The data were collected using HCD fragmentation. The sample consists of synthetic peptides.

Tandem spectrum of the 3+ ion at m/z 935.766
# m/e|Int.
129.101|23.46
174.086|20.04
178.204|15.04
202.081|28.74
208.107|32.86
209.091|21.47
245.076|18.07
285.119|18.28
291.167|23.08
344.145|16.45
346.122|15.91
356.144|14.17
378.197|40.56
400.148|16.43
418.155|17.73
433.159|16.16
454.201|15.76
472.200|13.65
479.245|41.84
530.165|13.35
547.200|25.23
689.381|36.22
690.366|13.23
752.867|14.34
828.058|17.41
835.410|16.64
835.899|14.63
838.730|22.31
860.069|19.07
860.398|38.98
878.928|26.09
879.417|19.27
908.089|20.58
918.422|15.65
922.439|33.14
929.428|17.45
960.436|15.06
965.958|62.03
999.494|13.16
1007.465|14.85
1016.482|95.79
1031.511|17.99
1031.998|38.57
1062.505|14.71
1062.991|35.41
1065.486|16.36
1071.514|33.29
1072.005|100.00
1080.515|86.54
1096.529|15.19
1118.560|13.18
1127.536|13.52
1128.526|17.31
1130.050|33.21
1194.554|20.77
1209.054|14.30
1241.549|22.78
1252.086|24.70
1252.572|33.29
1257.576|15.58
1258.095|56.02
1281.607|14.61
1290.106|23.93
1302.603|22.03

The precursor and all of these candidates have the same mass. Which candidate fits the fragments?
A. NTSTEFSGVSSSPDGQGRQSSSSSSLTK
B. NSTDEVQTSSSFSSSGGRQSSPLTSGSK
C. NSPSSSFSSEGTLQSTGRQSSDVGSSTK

B

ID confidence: firm
Marked peaks:
m/z 129.101: y1-H2O
m/z 174.086: a2
m/z 202.081: b2
m/z 245.076: DE internal
m/z 285.119: b3-H2O
m/z 291.167: y3
m/z 344.145: DEV internal
m/z 346.122: TDE internal
m/z 378.197: y4
m/z 400.148: b4-H2O
m/z 418.155: b4
m/z 433.159: STDE internal
m/z 472.200: DEVQ internal
m/z 479.245: y5
m/z 530.165: b5-NH3
m/z 547.200: b5
m/z 689.381: y7
m/z 752.867: y16-H2O++
m/z 835.410: y17++
m/z 878.928: y18++
m/z 922.439: y19++
m/z 965.958: y20++
m/z 1007.465: y21-H2O++
m/z 1016.482: y21++
m/z 1071.514: y22-H2O++
m/z 1072.005: y22-NH3++
m/z 1080.515: y22++
m/z 1130.050: y23++
m/z 1194.554: y24++
m/z 1252.086: y25++
m/z 1302.603: y26++